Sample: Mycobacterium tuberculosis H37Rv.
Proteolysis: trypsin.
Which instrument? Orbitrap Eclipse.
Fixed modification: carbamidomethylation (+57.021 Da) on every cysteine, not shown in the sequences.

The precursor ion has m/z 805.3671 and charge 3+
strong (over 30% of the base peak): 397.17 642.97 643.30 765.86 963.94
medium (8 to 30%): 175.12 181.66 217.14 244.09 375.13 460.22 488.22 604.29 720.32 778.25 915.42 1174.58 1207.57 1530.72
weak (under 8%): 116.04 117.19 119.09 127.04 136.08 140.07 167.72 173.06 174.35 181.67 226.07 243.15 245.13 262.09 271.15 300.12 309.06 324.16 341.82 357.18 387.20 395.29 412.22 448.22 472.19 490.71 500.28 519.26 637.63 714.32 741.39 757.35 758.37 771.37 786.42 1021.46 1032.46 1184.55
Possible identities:
  MIDGAPPSDPPEPSQHEELPDR (prob. 90%)
Formula: C102H156N28O38S; Precursor error: -2.5 ppm; Matched intensity: 60%; Bond coverage: 10 of 21; From protein: Ribonuclease E (rne, P71905); Position in protein: 1-22; Organism: Mycobacterium tuberculosis; Neutral mass: 2413.079 Da; Order not fixed by the main ion series: M1-I2, D3-A5, P7-D9, P10-E12, P13-Q15, P20-D21
Identified fragments:
- 175.12: y1
- 387.20: y3
- 500.28: y4
- 758.37: y6
- 448.22: y7++
- 1207.57: y10
- 604.29: y10++
- 1530.72: y13
- 765.86: y13++
- 915.42: y16++
- 963.94: y17++
- 245.13: b2
- 488.22: b5
- 757.35: y13-NH3++
- 217.14: a2
- 460.22: a5
- 173.06: int(DG)
- 244.09: int(DGA)
- 300.12: int(PSD)
- 324.16: int(PPE)
- 357.18: int(IDGA)
- 397.17: int(PPSD)